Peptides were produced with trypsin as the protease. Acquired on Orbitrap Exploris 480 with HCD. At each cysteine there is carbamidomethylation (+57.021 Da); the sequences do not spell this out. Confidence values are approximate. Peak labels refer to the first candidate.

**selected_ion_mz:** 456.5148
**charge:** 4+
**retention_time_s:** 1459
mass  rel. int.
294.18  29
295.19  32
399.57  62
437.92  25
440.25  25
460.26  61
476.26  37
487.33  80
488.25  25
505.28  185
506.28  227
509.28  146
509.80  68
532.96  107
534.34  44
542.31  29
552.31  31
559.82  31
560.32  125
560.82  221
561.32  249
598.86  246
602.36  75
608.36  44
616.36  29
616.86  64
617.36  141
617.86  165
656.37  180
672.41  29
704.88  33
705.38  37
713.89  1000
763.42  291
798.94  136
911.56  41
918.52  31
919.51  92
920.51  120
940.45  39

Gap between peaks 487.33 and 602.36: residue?
Between the peaks lies a gap of 115.03, matching aspartate (D), for which the residue mass is 115.03.

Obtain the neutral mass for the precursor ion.
M = (m/z − 1.00728) × 4 = 1822.030 Da.

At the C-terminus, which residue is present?
Arginine, i.e. R.

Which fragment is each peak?
399.57: y10 3+, 437.92: y11 3+, 476.26: y12 3+, 487.33: y4, 505.28: b9 2+, 509.28: y13 3+, 532.96: y14 3+, 534.34: y9 2+, 598.86: y10 2+, 602.36: y5, 608.36: parent 3+, 656.37: y11 2+, 704.88: y12-H2O 2+, 705.38: y12-H2O 2+ isotope, 713.89: y12 2+, 763.42: y13 2+, 798.94: y14 2+, 911.56: y8

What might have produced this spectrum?
LLAVDDERPVLDAIKR (very high)

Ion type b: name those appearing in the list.
b9.